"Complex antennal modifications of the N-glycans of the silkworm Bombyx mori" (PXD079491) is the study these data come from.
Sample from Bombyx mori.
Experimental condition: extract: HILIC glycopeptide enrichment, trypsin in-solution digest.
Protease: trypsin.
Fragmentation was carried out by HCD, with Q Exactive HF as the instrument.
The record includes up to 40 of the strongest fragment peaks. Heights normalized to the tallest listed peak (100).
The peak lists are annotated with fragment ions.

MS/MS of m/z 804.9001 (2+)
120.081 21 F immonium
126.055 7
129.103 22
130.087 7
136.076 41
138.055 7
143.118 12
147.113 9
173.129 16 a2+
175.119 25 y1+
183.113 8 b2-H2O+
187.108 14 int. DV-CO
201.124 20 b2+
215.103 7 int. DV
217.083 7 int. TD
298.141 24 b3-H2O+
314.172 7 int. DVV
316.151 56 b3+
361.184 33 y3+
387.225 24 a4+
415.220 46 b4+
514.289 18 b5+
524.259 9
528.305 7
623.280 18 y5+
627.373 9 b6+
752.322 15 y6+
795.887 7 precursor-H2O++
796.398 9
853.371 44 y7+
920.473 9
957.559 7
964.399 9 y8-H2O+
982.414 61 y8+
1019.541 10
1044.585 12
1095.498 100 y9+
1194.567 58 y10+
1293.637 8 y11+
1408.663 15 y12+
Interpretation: VTDVVLETEFDGER (almost certain, 99%)
Mods: none | Molecular formula: C69H109N17O27 | Monoisotopic mass: 1607.7679 Da | Error: +11.0 ppm | Intensity explained: 80% | Bonds covered: 10 of 13 | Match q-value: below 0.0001 | Measured neutral mass: 1607.786 Da | Residues whose order the peaks leave open: V1-T2, F10-D11, G12-E13